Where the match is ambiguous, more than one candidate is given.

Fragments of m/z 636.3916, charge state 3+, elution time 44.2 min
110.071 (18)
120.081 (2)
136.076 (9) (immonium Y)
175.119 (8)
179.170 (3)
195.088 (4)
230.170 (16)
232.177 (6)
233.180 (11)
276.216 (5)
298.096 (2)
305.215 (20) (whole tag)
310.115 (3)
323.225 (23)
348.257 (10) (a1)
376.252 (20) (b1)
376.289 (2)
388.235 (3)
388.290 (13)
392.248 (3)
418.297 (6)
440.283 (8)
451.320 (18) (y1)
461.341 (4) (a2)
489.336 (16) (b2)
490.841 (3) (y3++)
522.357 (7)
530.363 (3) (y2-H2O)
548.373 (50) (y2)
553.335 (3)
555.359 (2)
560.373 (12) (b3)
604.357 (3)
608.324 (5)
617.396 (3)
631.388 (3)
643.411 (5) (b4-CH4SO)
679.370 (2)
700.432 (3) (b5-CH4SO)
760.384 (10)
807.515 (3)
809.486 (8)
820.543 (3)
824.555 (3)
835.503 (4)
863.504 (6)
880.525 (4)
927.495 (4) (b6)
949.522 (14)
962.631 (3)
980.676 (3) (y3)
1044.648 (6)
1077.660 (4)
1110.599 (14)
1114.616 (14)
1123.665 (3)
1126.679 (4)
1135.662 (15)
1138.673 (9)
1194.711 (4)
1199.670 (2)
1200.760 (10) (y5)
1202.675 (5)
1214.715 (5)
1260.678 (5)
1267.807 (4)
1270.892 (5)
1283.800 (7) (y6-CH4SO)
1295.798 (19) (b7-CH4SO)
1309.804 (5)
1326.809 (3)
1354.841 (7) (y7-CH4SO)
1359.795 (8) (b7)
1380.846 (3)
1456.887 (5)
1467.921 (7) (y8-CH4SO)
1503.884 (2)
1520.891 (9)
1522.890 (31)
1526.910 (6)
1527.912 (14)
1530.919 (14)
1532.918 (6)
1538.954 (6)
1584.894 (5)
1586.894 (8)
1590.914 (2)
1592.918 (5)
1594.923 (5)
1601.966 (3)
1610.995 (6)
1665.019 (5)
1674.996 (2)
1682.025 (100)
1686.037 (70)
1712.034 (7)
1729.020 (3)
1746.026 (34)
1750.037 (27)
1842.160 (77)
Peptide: (+304.21)-ALAM(+15.99)GYK(+304.21)PK(+304.21) (prob. 99%)
Mods: a TMTpro tag on the N-terminus, oxidation on M4, a TMTpro tag on K7 and a TMTpro tag on K9 | Mass error: -0.1 ppm | Share of listed intensity explained: 23% | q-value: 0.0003 | Protein: Trifunctional enzyme subunit beta, mitochondrial (Hadhb, Q60587) | Organism: Rattus norvegicus | Order taken from the database: G5-Y6

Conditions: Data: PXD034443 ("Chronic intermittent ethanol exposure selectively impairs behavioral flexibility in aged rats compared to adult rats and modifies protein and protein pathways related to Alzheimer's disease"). Sample: Rattus norvegicus. Experimental condition: material: hippocampus; time: aged (70 weeks old at start); tmt mix: ethanol gavage and water gavage rats; fraction: 2. Proteolytic enzyme: trypsin. Measurements were performed with Q Exactive HF as the instrument.